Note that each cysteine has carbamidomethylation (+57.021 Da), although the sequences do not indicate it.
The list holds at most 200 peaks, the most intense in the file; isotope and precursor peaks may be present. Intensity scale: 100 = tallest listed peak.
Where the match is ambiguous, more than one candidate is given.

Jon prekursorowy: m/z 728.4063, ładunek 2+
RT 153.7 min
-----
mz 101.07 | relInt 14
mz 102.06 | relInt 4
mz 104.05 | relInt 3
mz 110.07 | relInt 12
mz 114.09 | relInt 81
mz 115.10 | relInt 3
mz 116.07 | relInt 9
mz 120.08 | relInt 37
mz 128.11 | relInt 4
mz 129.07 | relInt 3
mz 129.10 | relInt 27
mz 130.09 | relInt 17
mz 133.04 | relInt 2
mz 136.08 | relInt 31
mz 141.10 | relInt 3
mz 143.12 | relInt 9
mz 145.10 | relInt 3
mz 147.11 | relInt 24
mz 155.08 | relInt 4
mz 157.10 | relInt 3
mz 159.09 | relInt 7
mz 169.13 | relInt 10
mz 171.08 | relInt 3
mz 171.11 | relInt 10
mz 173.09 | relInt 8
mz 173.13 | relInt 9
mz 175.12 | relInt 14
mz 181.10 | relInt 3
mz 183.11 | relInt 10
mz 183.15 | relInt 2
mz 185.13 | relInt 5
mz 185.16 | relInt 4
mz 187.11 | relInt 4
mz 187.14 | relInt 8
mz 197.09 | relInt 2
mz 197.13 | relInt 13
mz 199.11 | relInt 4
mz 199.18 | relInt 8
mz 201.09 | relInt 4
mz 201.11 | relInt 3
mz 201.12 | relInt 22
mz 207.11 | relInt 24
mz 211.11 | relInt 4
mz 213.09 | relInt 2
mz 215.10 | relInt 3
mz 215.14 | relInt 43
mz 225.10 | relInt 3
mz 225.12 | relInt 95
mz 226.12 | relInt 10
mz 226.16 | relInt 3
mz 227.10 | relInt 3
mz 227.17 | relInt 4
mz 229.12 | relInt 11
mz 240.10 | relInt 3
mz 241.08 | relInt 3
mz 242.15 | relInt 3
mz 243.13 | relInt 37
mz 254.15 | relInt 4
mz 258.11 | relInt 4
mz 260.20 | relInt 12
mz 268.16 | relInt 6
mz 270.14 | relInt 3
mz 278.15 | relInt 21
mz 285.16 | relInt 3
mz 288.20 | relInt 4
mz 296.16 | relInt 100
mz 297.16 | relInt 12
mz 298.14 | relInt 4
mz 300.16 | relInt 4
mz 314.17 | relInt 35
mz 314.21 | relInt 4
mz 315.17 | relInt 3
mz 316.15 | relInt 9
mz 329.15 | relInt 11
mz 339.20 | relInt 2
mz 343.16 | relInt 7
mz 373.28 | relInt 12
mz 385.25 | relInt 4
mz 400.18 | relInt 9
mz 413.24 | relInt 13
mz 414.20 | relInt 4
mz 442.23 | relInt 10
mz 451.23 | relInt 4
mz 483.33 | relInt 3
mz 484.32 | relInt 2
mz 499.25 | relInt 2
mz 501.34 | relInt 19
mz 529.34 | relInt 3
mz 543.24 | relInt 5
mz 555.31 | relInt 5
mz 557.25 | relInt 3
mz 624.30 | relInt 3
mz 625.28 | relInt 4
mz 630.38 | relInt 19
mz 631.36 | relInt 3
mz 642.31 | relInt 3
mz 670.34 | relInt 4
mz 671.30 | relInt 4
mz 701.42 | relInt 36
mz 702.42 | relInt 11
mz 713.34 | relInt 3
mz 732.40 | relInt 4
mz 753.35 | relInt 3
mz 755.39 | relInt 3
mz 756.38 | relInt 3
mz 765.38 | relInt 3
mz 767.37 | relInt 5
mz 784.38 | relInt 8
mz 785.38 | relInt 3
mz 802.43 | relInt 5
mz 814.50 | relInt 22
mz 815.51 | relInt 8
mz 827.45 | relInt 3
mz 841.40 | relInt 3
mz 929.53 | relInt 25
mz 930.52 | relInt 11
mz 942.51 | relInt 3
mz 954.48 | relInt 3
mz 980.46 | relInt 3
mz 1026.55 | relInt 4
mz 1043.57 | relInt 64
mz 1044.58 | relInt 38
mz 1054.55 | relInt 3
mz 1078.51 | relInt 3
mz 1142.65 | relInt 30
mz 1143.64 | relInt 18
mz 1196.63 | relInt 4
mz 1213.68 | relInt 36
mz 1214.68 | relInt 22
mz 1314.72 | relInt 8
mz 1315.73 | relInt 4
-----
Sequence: (+42.01)-VTAVNDIAEQLLK (0.80)
Neutral mass: 1454.798 Da
Annotated peaks: b(3)-H2O+ at 296.16, b(2)-H2O+ at 225.12, a(1)+ at 114.09, y(9)+ at 1043.57, a(2)+ at 215.14, y(9)+ isotope at 1044.58, b(2)+ at 243.13, y(6)+ at 701.42, y(11)+ at 1213.68, b(3)+ at 314.17, y(10)+ at 1142.65, y(1)-H2O+ at 129.10, y(8)+ at 929.53, y(1)+ at 147.11, y(7)+ at 814.50, int(DI-CO) at 201.12, y(11)+ isotope at 1214.68, y(4)+ at 501.34, y(5)+ at 630.38, y(1)-NH3+ at 130.09, imm. Q at 101.07, b(4)+ at 413.24, b(3)-H2O+ isotope at 297.16, y(2)+ at 260.20, y(3)+ at 373.28, int(VND) at 329.15, y(6)+ isotope at 702.42, int(DI) at 229.12, int(VNDI) at 442.23, int(AV) at 171.11, b(2)-H2O+ isotope at 226.12, int(AV-CO) at 143.12, int(LL-CO) at 199.18, y(12)+ at 1314.72, int(TA) at 173.09, y(7)+ isotope at 815.51, int(NDI) at 343.16, int(IA) at 185.13, b(6)-NH3+ at 625.28, imm. E at 102.06, y(12)+ isotope at 1315.73, int(EQ) at 258.11, int(DIA) at 300.16, y(9)-NH3+ at 1026.55, a(4)+ at 385.25, int(TA-H2O) at 155.08, int(AE) at 201.09, int(NDIA) at 414.20, int(LL) at 227.17, b(3)+ isotope at 315.17, b(7)+ at 755.39, b(6)+ at 642.31, int(AVN) at 285.16, int(TA-CO) at 145.10, a(1)+ isotope at 115.10, int(QL) at 242.15, b(6)-H2O+ at 624.30, int(EQ-H2O) at 240.10, y(4)-NH3+ at 484.32

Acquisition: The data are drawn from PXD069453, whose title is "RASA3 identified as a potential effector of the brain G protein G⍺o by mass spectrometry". This one is from Mus musculus. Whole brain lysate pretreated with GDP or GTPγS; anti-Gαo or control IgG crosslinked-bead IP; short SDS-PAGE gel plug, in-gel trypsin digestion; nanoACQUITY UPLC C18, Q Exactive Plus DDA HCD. Sample details: material: whole brain lysate immunoprecipitate; treatment: control IgG IP; extract: gel plug in-gel tryptic digest. enzyme=trypsin. The mass spectrometer was Q Exactive Plus.